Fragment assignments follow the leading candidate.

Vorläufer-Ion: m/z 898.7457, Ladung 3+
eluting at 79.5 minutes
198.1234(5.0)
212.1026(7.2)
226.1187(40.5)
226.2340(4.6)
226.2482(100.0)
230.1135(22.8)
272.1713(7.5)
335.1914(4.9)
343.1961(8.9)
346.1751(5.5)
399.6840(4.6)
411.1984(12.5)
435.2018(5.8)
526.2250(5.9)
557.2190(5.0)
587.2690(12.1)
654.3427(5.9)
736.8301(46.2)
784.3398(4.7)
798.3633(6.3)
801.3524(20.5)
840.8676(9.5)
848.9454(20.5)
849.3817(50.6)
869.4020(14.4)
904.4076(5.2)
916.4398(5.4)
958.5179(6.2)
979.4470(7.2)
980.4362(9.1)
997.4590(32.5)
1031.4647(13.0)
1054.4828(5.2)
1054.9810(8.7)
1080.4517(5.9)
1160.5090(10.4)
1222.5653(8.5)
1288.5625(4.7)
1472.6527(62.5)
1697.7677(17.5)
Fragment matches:
335.19 y3
654.34 y6
916.44 y8
1031.46 y9
1160.51 y10
1288.56 y11
1472.65 y13
736.83 y13^2
1697.77 y15
849.38 y15^2
1054.48 y19^2
230.11 b2
343.20 b3
587.27 b5
798.36 b7
869.40 b8
997.46 b9
1222.57 b11
840.87 y15-17^2
904.41 y16-18^2
212.10 b2-18
979.45 b9-18
980.44 b9-17
198.12 internal QP-28
226.12 internal QP
411.20 internal PNAQ
557.22 internal PSQED
1054.98 y19^2 iso1
Potential peptides:
1) TQIEDPNAQPQPSQEDFDAFTSTK | 0.99
Modifications: none | Formula: C115H172N30O45 | Calculated mass: 2693.2093 Da | Precursor error: +2.2 ppm | Intensity explained: 70% | Observed mass: 2693.215 Da

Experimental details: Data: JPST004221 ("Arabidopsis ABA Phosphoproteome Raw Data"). The sample under study is from Arabidopsis thaliana. Protease for the digest: trypsin. Run on Q Exactive, fragmented with HCD.